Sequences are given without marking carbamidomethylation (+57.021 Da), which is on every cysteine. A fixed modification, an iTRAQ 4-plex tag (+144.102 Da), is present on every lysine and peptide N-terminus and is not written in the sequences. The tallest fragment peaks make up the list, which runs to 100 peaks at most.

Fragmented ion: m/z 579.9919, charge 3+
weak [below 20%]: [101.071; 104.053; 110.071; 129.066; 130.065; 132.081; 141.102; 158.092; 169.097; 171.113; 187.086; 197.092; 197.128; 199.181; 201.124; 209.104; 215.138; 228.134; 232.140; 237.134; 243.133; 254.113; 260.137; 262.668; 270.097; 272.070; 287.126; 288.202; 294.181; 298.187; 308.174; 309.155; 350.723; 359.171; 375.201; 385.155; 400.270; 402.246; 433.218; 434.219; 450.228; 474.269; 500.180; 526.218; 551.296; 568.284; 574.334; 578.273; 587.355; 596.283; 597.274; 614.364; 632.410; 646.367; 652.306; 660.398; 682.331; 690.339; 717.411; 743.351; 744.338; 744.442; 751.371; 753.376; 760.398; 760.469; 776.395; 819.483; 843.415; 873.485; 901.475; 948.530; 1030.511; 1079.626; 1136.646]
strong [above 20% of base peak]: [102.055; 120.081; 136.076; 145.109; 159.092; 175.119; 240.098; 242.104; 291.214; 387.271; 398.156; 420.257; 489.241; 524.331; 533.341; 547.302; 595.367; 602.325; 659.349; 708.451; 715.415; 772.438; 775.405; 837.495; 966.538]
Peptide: TENLGLEELAHVLR (almost certain, 99%)
Molecular formula: C73[13C]3H128N21[15N]O24 | Calculated mass: 1736.9543 Da | Precursor error: -0.2 ppm | Matched intensity: 36% | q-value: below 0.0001 | Source protein: Mitochondrial mRNA pseudouridine synthase Rpusd3 (Rpusd3, Q14AI6) | Protein positions: 60-73 | Organism: Mus musculus | Neutral mass: 1736.954 Da | Residues whose order the peaks leave open: T1-E2
Explained peaks: 102.055 = immonium E; 110.071 = immonium H; 145.109 = whole tag; 158.092 = y1-NH3; 175.119 = y1; 262.668 = y4++; 288.202 = y2; 298.187 = y5++; 308.174 = int. AHV; 375.201 = b2; 387.271 = y3; 489.241 = b3; 524.331 = y4; 574.334 = a4; 595.367 = y5; 602.325 = b4; 659.349 = b5; 708.451 = y6; 744.442 = a6; 772.438 = b6; 819.483 = y7-H2O; 837.495 = y7; 873.485 = a7; 901.475 = b7; 948.530 = y8-H2O; 966.538 = y8; 1030.511 = b8; 1079.626 = y9; 1136.646 = y10

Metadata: Sample organism: Mus musculus. Conditions of this sample: material: sperm; itraq mix: Cmtm4 knockout and wild type. The digesting enzyme was trypsin. Instrument = Q Exactive.